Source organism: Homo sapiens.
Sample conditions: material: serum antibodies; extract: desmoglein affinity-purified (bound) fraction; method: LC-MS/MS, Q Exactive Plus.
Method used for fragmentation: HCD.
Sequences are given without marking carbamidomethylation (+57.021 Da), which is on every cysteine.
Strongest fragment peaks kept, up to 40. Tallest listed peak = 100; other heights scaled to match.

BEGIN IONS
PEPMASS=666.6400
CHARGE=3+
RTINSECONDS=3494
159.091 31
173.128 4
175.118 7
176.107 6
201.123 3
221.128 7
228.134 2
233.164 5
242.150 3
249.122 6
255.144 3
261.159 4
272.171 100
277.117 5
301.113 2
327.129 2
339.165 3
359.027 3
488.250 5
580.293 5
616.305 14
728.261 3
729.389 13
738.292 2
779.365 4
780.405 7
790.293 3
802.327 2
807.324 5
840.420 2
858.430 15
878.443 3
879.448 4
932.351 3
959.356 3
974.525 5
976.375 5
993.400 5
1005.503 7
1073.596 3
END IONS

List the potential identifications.
FTSGNEGNWFEIQTDPR (confidence 99%)

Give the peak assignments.
y1 at 175.118 | y2 at 272.171 | y4 at 488.250 | y5 at 616.305 | y6 at 729.389 | y7 at 858.430 | y8 at 1005.503 | b2 at 249.122 | b8 at 807.324 | b9 at 993.400 | y2-NH3 at 255.144 | y7-H2O at 840.420 | b8-NH3 at 790.293 | b9-NH3 at 976.375 | a2 at 221.128 | internal IQ at 242.150 | internal FE at 277.117 | internal GNE at 301.113 | immonium W at 159.091

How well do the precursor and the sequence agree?
By calculation the m/z is 666.6378, which means an error of +3.3 ppm.

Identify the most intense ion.
m/z 272.171 represents y2, namely the last 2 residues (PR), charge 1+.

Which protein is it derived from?
Desmoglein-3 (DSG3, P32926), residues 307 to 323.

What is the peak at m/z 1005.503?
Assignment for m/z 1005.503: y8, i.e. the last 8 residues (FEIQTDPR), charge 1+.